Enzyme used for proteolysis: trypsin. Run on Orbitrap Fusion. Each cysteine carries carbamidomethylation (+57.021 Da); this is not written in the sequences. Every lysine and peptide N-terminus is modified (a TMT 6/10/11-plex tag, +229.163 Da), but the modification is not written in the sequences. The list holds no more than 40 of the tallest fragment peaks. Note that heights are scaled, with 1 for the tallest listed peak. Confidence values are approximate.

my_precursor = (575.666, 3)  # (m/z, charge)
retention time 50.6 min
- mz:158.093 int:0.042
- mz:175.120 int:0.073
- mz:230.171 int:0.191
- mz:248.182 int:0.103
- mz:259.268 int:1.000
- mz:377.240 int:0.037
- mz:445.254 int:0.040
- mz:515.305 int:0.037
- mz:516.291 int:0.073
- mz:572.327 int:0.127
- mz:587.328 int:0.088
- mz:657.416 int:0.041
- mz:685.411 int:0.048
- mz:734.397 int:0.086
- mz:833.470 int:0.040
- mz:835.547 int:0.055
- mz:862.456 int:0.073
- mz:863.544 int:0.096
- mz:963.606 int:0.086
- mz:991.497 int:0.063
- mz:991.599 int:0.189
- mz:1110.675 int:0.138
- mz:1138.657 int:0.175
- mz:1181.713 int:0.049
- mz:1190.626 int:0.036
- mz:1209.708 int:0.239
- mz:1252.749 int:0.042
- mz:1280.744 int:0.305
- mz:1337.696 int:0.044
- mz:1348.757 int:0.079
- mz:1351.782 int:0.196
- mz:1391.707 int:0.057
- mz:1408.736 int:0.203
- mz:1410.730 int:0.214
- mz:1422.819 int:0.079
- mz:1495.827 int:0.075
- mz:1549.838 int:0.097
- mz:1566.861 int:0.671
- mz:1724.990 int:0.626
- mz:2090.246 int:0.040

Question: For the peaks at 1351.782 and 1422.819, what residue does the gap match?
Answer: Observed difference: 71.037. Matching residue: alanine (A). Residue mass: 71.037.

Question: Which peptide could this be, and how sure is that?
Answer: {"FKEQFAAAAAGR": "almost certain"}

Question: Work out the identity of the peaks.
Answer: 175.120: y1, 445.254: y5, 516.291: y6, 587.328: y7, 734.397: y8, 862.456: y9, 991.497: y10, 1348.757: y11, 377.240: b1, 863.544: b3, 991.599: b4, 1209.708: b6, 1280.744: b7, 1351.782: b8, 1422.819: b9, 158.093: y1-NH3, 835.547: a3, 963.606: a4, 1181.713: a6, 1252.749: a7, 1724.990: prec, 230.171: whole tag

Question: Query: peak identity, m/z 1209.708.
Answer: m/z 1209.708 represents b6, namely the first 6 residues (FKEQFA), charge 1+.

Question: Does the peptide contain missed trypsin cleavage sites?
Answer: 1 (after K2).

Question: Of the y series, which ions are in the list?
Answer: y1, y5, y6, y7, y8, y9, y10 and y11.

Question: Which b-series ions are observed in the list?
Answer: b1, b3, b4, b6, b7, b8 and b9.